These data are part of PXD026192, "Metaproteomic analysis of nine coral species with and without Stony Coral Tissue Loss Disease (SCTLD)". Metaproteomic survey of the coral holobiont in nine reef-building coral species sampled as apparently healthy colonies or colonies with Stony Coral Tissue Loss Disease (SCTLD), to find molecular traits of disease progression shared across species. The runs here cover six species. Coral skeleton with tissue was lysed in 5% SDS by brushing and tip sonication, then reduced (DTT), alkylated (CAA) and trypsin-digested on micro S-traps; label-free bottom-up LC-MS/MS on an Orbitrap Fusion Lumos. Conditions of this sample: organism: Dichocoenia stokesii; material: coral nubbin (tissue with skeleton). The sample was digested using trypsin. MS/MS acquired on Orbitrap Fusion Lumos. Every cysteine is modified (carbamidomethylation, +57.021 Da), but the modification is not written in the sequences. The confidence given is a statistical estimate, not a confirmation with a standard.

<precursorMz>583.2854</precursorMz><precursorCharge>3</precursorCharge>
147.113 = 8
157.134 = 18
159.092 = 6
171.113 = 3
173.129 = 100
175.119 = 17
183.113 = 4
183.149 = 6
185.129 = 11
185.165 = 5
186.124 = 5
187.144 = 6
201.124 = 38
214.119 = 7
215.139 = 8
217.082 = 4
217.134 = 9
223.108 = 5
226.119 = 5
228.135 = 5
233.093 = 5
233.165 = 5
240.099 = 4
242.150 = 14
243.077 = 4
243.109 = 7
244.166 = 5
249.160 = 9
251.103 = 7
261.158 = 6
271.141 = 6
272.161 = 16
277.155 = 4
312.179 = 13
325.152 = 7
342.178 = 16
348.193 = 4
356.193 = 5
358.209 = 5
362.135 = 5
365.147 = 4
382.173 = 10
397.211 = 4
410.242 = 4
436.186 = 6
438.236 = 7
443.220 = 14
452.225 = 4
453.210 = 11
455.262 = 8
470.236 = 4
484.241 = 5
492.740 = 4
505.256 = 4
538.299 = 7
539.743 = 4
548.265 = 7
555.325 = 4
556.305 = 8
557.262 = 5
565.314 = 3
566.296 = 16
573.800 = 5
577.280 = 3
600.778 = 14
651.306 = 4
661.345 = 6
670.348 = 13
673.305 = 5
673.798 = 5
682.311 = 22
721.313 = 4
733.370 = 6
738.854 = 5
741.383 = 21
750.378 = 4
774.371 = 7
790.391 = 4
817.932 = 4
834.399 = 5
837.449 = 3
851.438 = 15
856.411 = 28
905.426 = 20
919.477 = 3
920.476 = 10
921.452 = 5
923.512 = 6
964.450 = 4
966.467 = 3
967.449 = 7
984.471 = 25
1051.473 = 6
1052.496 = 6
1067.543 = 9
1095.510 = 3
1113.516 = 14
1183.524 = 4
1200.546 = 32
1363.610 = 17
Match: TVAIYSEQDANLMHR
Certainty: 99%
Other candidates: nothing close
Formula: C74H118N22O25S | Precursor mass error: -0.9 ppm | Bond coverage: 13 of 14 | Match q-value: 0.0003 | Measured neutral mass: 1746.834 Da
Interpreted peaks: {"173.129": "a2", "201.124": "b2", "1200.546": "y10", "856.411": "y7", "984.471": "y8", "682.311": "y11^2+", "741.383": "y6", "157.134": "internal AI-CO", "175.119": "y1", "1363.610": "y11", "272.161": "b3", "1113.516": "y9", "600.778": "y10^2+", "443.220": "y3", "670.348": "y5", "312.179": "y2", "185.129": "internal AI", "249.160": "internal IY-CO", "556.305": "y4", "774.371": "y13^2+", "251.103": "internal YS", "967.449": "y8-NH3", "738.854": "y12^2+", "228.135": "internal NL", "673.798": "y11-NH3^2+", "673.305": "y11-H2O^2+", "233.093": "internal YS-H2O", "223.108": "internal YS-CO", "557.262": "y9^2+", "244.166": "a3", "183.113": "b2-H2O", "217.082": "internal SE", "1183.524": "y10-NH3", "492.740": "y8^2+", "348.193": "internal AIY", "277.155": "internal IY", "577.280": "precursor-H2O^3+", "171.113": "internal VA", "1095.510": "y9-H2O", "966.467": "y8-H2O"}